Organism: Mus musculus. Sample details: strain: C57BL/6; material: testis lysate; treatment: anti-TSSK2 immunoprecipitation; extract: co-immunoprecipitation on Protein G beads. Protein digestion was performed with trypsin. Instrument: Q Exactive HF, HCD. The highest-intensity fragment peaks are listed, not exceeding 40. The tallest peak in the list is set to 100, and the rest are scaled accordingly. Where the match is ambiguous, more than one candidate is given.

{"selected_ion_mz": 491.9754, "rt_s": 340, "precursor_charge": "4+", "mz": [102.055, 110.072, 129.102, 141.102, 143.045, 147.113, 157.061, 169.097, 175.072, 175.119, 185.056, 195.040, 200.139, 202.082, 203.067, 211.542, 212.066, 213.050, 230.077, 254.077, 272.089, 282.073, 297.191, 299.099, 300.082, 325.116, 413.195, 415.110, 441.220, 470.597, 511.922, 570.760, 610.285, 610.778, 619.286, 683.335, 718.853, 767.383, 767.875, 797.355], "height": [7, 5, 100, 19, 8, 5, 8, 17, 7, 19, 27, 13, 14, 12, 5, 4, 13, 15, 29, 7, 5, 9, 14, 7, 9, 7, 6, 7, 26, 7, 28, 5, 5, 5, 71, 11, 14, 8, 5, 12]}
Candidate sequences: {"DNSDPAKPGNERQDHER": "99%"}
Mods: none | Monoisotopic mass: 1963.8732 Da | Cleavages seen: 8 of 16 | Organism: Mus musculus | Order taken from the database: D1-N2, S3-D4, G9-D14, H15-E16
Identified fragments: 175.119 is y1, 441.220 is y3, 570.760 is y9(2+), 619.286 is y10(2+), 683.335 is y11(2+), 718.853 is y12(2+), 767.383 is y13(2+), 511.922 is y13(3+), 230.077 is b2, 413.195 is b8(2+), 610.285 is y10-H2O(2+), 610.778 is y10-NH3(2+), 212.066 is b2-H2O, 213.050 is b2-NH3, 299.099 is b3-H2O, 300.082 is b3-NH3, 415.110 is b4-NH3, 202.082 is a2, 141.102 is int. PA-CO, 169.097 is int. PA, 175.072 is int. SD-CO, 185.056 is int. SD-H2O, 200.139 is int. AK, 203.067 is int. SD, 297.191 is int. PAK, 102.055 is imm E, 110.072 is imm H